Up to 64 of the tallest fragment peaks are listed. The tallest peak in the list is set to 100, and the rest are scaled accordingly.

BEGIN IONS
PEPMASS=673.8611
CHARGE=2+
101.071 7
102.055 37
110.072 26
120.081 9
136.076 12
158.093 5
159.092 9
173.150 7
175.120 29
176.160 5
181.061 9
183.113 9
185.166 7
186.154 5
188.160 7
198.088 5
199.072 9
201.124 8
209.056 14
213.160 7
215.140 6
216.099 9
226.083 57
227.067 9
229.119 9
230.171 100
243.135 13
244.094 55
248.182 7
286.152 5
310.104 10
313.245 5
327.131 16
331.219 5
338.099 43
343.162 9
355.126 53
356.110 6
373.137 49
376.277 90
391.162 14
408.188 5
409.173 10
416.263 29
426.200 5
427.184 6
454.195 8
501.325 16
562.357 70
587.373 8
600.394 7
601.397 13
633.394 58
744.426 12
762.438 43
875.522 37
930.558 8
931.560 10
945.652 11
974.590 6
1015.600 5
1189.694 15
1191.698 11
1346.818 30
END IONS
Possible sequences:
  ENEVLEAWK(+229.16) 99%
Elemental formula: C58[13C]4H96N13[15N]O19
Precursor error: -0.3 ppm
Matched intensity: 63%
Bonds covered: 7 of 8
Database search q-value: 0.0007
Organism: Homo sapiens
Measured neutral mass: 1345.708 Da
Order taken from the database: E1-N2
Fragment assignments: 102.055: a1; 159.092: immonium W; 185.166: VL-CO internal; 201.124: EV-CO internal; 213.160: VL internal; 215.140: LE-CO internal; 216.099: a2; 226.083: b2-H2O; 227.067: b2-NH3; 229.119: EV internal; 230.171: intact tag; 243.135: LE internal; 244.094: b2; 343.162: NEV internal; 355.126: b3-H2O; 356.110: b3-NH3; 373.137: b3; 376.277: y1; 454.195: b4-H2O; 562.357: y2; 633.394: y3; 744.426: y4-H2O; 762.438: y4; 875.522: y5; 974.590: y6

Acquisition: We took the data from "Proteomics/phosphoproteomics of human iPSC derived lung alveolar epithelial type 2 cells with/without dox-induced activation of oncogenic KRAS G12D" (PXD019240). The analysed material came from Homo sapiens. Enzyme used for proteolysis: trypsin. Instrument used: Q Exactive HF-X. The software merged each recognised isotope cluster into one peak at charge 1.